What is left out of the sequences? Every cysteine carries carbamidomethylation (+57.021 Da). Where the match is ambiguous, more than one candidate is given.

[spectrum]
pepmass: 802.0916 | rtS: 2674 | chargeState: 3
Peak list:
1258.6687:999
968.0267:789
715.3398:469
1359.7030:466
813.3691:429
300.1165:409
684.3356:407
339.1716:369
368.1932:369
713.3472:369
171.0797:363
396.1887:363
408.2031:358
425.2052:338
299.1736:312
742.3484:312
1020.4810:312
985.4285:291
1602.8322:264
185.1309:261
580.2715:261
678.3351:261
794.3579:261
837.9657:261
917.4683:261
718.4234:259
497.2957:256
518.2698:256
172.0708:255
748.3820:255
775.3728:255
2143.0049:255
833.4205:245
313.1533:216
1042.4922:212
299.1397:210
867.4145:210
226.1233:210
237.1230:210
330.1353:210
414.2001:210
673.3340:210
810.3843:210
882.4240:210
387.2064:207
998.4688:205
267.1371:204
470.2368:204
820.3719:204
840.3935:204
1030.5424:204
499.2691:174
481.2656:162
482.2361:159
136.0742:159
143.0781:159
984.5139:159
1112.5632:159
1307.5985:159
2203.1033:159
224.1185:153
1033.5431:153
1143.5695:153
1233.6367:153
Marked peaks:
718.4234,y5
1258.6687,y10
1359.7030,y11
837.9657,y14^2
968.0267,y16^2
185.1309,b2
470.2368,b5
2203.1033,y19-NH3
339.1716,b4-NH3
313.1533,PQS internal
414.2001,TPQS internal
136.0742,immonium Y
Rank 1: LAGNNPYTTITPQSIDKKWEK - strong, 90%
Bond coverage: 6 of 20
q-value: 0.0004
Observed mass: 2403.253 Da
Order taken from the database: L1-A2, G3-N5, P6-Y7, T8-I10, P12-D16, K17-K21

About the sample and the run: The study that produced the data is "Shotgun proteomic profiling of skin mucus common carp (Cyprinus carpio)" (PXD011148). The material is from Cyprinus carpio. Proteins were subjected to digestion with trypsin. MS instrument: TripleTOF 5600.